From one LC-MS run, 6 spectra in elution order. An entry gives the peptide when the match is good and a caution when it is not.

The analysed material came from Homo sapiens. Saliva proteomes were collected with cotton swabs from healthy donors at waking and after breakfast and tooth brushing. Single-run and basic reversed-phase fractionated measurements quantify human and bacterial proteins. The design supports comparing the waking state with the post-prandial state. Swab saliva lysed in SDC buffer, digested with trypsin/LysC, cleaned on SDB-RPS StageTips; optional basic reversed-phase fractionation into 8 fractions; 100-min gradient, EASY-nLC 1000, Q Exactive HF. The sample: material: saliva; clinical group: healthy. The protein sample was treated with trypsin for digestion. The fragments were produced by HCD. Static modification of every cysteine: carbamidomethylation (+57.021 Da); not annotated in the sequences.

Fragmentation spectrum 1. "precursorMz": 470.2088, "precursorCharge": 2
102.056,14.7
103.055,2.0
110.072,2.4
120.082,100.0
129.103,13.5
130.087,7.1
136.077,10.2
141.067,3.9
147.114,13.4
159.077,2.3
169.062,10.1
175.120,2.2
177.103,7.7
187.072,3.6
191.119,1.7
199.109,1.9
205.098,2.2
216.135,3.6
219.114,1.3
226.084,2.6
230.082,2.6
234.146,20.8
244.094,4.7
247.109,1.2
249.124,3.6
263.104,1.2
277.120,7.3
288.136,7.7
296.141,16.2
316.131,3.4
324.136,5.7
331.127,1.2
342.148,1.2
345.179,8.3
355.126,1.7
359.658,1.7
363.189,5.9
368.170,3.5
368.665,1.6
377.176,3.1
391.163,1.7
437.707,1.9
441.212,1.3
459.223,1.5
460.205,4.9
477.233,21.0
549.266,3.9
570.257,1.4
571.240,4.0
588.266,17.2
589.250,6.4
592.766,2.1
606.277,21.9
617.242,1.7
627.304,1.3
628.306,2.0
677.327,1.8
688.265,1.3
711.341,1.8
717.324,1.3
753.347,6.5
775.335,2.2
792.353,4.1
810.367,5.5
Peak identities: 147.114 is y1 +K, 234.146 is y2 +S, 363.189 is y3 +E, 477.233 is y4 +N, 606.277 is y5 +E, 753.347 is y6 +F, 377.176 is y6++, 810.367 is y7 +G, 187.072 is b2 +EG, 129.103 is y1-H2O, 130.087 is y1-NH3, 216.135 is y2-H2O, 345.179 is y3-H2O, 459.223 is y4-H2O, 460.205 is y4-NH3, 588.266 is y5-H2O, 589.250 is y5-NH3, 368.170 is y6-H2O++, 368.665 is y6-NH3++, 792.353 is y7-H2O, 169.062 is b2-H2O, 316.131 is b3-H2O, 688.265 is b6-H2O, 102.056 is a1, 159.077 is a2, 177.103 is GF-CO internal, 205.098 is GF internal, 226.084 is EN-H2O internal, 244.094 is EN internal, 249.124 is FE-CO internal, 277.120 is FE internal, 331.127 is NES internal, 391.163 is FEN internal, 120.082 is immonium F
Best candidate: EGFENESK
Posterior probability: 0.99
Cleavages seen: 7 of 7

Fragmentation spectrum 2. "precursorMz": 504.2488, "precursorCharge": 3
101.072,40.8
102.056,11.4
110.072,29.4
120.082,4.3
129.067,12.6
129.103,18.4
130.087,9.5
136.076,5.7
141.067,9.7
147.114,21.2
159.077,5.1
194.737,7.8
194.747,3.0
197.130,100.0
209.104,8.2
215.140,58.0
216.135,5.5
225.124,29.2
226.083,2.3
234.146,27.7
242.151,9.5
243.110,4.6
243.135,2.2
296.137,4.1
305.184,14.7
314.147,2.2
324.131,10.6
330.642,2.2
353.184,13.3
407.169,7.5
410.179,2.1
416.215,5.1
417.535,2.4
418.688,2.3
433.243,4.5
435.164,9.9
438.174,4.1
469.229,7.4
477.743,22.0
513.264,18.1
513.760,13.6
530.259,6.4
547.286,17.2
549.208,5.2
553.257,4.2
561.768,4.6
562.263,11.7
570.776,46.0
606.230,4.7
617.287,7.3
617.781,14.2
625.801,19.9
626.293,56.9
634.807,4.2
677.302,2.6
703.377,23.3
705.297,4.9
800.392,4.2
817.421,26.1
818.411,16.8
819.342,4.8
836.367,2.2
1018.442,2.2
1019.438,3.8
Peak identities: 147.114 is y1 +K, 234.146 is y2 +S, 305.184 is y3 +A, 433.243 is y4 +Q, 547.286 is y5 +N, 703.377 is y7 +GV, 817.421 is y8 +N, 477.743 is y9++ +H, 513.264 is y10++ +A, 570.776 is y11++ +N[Deamidated], 634.807 is y12++ +Q, 243.135 is b2 +EL, 129.103 is y1-H2O, 130.087 is y1-NH3, 216.135 is y2-H2O, 416.215 is y4-NH3, 530.259 is y5-NH3, 800.392 is y8-NH3, 469.229 is y9-NH3++, 561.768 is y11-H2O++, 562.263 is y11-NH3++, 625.801 is y12-H2O++, 626.293 is y12-NH3++, 225.124 is b2-H2O, 353.184 is b3-H2O, 102.056 is a1, 215.140 is a2, 141.067 is AS-H2O internal, 159.077 is AS internal, 209.104 is AH internal, 242.151 is LQ internal, 243.110 is NQ internal, 314.147 is NQA internal, 324.131 is N[Deamidated]AH internal, 438.174 is N[Deamidated]AHN internal, 101.072 is immonium Q, 110.072 is immonium H
Best candidate: ELQN[Deamidated]AHNGVNQASK
Posterior probability: 0.95
Cleavages seen: 11 of 13

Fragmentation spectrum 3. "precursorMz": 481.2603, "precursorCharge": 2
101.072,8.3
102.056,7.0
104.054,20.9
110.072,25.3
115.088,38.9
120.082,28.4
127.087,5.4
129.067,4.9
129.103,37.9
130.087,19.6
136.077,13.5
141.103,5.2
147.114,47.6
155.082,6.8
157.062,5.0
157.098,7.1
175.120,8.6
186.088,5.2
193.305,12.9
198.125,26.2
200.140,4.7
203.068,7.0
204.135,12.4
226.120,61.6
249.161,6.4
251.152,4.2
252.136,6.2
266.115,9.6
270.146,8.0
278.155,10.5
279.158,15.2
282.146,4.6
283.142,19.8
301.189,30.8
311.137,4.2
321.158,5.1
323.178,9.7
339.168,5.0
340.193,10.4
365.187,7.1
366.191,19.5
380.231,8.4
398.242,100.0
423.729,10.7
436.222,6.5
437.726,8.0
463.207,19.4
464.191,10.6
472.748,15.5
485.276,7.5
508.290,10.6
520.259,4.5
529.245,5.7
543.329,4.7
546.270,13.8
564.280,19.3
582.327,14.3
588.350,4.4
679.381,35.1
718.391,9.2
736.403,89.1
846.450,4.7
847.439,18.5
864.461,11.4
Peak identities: 147.114 is y1 +K, 204.135 is y2 +G, 301.189 is y3 +P, 398.242 is y4 +P, 485.276 is y5 +S, 582.327 is y6 +P, 679.381 is y7 +P, 340.193 is y7++, 736.403 is y8 +G, 864.461 is y9 +Q, 226.120 is b2 +PQ, 283.142 is b3 +G, 564.280 is b6 +PPS, 129.103 is y1-H2O, 130.087 is y1-NH3, 380.231 is y4-H2O, 718.391 is y8-H2O, 846.450 is y9-H2O, 847.439 is y9-NH3, 423.729 is y9-H2O++, 266.115 is b3-NH3, 546.270 is b6-H2O, 198.125 is a2, 472.748 is precursor-NH3++, 127.087 is GP-CO internal, 155.082 is GP internal, 186.088 is QG internal, 252.136 is GPP internal, 282.146 is PPS internal, 339.168 is GPPS internal, 436.222 is PSPPG internal, 101.072 is immonium Q
Best candidate: PQGPPSPPGK
Posterior probability: 0.99
Cleavages seen: 9 of 9

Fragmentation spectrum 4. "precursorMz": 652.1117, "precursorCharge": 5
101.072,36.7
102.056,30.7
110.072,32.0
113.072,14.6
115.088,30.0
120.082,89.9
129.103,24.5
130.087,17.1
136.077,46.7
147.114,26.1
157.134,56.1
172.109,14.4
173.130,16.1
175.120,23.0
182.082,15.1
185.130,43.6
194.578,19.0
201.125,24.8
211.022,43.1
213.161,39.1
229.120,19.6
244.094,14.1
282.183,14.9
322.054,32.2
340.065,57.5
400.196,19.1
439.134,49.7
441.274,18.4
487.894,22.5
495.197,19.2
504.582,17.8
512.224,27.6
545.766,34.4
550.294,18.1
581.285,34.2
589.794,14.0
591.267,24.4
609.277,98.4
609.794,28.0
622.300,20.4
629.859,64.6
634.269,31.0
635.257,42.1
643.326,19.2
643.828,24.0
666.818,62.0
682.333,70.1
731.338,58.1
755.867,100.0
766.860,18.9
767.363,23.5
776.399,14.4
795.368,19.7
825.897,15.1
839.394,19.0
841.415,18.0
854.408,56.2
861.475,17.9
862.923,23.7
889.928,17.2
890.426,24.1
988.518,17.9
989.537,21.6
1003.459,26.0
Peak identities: 147.114 is y1 +K, 776.399 is y7, 589.794 is y11++, 504.582 is y14+++ +FGQ[Deamidated], 862.923 is y16++ +GR, 545.766 is b11++, 581.285 is b12++ +A, 609.794 is b13++ +G, 666.818 is b14++ +N, 731.338 is b15++ +E, 487.894 is b15+++, 766.860 is b16++ +A, 795.368 is b17++ +G, 129.103 is y1-H2O, 130.087 is y1-NH3, 825.897 is y15-NH3++, 854.408 is y16-NH3++, 889.928 is y17-NH3++, 609.277 is b6-NH3, 244.094 is GQ[Deamidated]G internal, 101.072 is immonium Q, 102.056 is immonium E, 110.072 is immonium H, 120.082 is immonium F, 767.363 is b16++ 13C, 890.426 is y17-NH3++ 13C
Best candidate: FGQGVHHAAGQAGNEAGRFGQ[Deamidated]GAHHGLSEGWK
Posterior probability: 0.70
Competing matches: FGQGVHHAAGQAGNEAGR[Deamidated]FGQGAHHGLSEGWK [0.15]
Positional isomers that this scan does not fully resolve.

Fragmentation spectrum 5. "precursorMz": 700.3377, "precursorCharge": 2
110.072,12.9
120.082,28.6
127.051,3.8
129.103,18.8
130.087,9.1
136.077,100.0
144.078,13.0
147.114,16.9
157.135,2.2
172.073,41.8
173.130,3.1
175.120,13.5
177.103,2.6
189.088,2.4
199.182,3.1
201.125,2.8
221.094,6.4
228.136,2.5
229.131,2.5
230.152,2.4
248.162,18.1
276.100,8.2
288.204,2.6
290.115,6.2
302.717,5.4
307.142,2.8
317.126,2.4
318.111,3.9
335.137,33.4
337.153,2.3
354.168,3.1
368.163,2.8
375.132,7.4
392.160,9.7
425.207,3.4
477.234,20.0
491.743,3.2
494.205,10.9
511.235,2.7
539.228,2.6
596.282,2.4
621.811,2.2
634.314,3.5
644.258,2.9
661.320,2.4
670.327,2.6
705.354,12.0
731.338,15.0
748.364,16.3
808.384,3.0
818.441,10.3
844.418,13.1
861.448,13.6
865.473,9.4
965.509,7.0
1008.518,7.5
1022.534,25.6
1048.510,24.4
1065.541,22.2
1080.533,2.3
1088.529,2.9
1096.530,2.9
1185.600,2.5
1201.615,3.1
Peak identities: 147.114 is y1 +K, 248.162 is y2 +T, 634.314 is y5 +RN[Deamidated]D, 748.364 is y6 +N, 861.448 is y7 +I, 1008.518 is y8 +F, 1065.541 is y9 +G, 172.073 is b2 +NG, 335.137 is b3 +Y, 392.160 is b4 +G, 539.228 is b5 +F, 129.103 is y1-H2O, 130.087 is y1-NH3, 230.152 is y2-H2O, 731.338 is y6-NH3, 844.418 is y7-NH3, 1048.510 is y9-NH3, 317.126 is b3-H2O, 318.111 is b3-NH3, 375.132 is b4-NH3, 144.078 is a2, 307.142 is a3, 511.235 is a5, 221.094 is GY internal, 228.136 is IN internal, 368.163 is YGF internal, 120.082 is immonium F, 136.077 is immonium Y
Best candidate: NGYGFINRN[Deamidated]DTK
Posterior probability: 0.90
Cleavages seen: 8 of 11

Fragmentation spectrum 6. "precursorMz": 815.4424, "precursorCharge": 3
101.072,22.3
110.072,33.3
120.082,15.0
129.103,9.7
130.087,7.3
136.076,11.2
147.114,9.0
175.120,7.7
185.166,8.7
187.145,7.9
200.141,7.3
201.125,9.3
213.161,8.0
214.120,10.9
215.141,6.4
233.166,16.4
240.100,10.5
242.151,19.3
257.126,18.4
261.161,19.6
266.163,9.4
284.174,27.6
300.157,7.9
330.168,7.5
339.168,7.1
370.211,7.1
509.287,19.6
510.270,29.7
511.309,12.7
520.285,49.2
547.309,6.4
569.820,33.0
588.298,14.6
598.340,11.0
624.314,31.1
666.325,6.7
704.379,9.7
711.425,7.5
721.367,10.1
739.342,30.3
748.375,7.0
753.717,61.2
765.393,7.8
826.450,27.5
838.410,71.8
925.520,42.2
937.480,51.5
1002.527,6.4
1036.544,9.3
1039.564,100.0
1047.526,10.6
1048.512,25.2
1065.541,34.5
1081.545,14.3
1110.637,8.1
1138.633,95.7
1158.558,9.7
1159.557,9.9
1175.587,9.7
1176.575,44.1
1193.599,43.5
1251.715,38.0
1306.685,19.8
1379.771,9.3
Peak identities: 147.114 is y1 +K, 284.174 is y2 +H, 510.270 is y4 +PQ[Deamidated], 624.314 is y5 +N, 739.342 is y6 +D, 838.410 is y7 +V, 937.480 is y8 +V, 1065.541 is y9 +Q, 1193.599 is y10 +Q, 1306.685 is y11 +I, 261.161 is b2 +IF, 511.309 is b4 +IH, 598.340 is b5 +S, 711.425 is b6 +L, 826.450 is b7 +D, 925.520 is b8 +V, 1039.564 is b9 +N, 520.285 is b9++, 1138.633 is b10 +V, 569.820 is b10++, 1251.715 is b11 +I, 1379.771 is b12 +Q, 129.103 is y1-H2O, 130.087 is y1-NH3, 266.163 is y2-H2O, 1047.526 is y9-H2O, 1048.512 is y9-NH3, 1175.587 is y10-H2O, 1176.575 is y10-NH3, 588.298 is y10-H2O++, 233.166 is a2, 1110.637 is a10, 185.166 is VI-CO internal, 201.125 is SL internal, 213.161 is VI internal, 214.120 is VN internal, 242.151 is IQ internal, 257.126 is QQ internal, 370.211 is IQQ internal, 101.072 is immonium Q, 110.072 is immonium H, 120.082 is immonium F
Best candidate: IFIHSLDVNVIQQVVDNPQ[Deamidated]HK
Posterior probability: 0.60
Competing matches: IFIHSLDVNVIQQVVDN[Deamidated]PQHK [0.35]
Positional isomers that this scan does not fully resolve.